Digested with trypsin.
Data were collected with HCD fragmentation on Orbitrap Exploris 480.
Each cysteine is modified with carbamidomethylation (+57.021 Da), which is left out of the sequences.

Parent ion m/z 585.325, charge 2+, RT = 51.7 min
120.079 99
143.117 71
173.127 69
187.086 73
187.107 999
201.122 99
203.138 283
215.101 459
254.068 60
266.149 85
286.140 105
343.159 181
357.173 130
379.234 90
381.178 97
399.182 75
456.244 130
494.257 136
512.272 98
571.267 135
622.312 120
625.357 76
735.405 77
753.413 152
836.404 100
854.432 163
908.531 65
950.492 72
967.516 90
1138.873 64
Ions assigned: 173.127 [SL-CO internal] | 187.107 [a2] | 201.122 [SL internal] | 203.138 [y2] | 215.101 [b2] | 286.140 [b3] | 343.159 [b4] | 456.244 [b5] | 571.267 [b6] | 836.404 [b9-H2O] | 854.432 [b9] | 967.516 [b10]
Best candidate: DVAGIDPVSLIA
Estimated confidence: very strong, 99%
PTMs: none
Bonds covered: 7 of 11
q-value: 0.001
Order not shown by the fragments: D1-V2, P7-S9, I11-A12